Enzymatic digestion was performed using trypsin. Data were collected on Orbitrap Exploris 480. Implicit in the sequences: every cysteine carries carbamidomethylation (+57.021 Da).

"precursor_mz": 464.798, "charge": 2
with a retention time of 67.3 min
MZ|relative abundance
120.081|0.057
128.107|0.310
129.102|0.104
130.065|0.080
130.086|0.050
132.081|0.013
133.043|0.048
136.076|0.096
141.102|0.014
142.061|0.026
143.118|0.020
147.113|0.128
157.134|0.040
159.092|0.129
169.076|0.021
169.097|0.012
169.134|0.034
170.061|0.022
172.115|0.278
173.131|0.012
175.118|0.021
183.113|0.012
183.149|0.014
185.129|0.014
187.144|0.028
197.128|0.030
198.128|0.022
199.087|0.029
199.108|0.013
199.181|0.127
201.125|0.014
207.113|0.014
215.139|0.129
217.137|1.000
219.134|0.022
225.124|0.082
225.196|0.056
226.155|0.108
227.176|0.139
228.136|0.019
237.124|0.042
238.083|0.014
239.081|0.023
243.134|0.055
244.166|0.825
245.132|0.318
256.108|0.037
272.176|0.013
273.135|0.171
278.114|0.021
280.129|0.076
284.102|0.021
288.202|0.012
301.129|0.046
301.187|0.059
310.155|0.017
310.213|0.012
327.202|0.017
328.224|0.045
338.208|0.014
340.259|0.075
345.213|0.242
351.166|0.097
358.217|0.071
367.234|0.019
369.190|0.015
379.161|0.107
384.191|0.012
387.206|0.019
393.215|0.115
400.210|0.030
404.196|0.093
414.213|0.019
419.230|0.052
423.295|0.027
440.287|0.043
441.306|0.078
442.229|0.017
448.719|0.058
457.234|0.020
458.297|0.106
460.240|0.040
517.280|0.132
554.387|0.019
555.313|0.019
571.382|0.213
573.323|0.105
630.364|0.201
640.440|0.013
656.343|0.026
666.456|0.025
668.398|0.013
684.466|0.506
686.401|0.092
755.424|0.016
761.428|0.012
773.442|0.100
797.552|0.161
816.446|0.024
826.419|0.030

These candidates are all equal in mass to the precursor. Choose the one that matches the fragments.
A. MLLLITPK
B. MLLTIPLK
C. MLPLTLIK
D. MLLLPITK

(A)
b and y ion matches: 9 for A, 6 for B, 4 for C and 7 for D.

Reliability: confident, 99%
Annotated peaks:
y1	147.11
y2	244.17
y3	345.21
y4	458.30
y5	571.38
y6	684.47
y7	797.55
b2	245.13
b3	358.22
y1-H2O	129.10
y1-NH3	130.09
y2-H2O	226.16
y3-H2O	327.20
y4-H2O	440.29
y6-H2O	666.46
a2	217.14
int. IT-CO	187.14
int. IT-H2O	197.13
int. TP	199.11
int. LL-CO	199.18
int. IT	215.14
int. LL	227.18
int. LIT-H2O	310.21
int. LIT	328.22
int. LLL	340.26
int. LLIT	441.31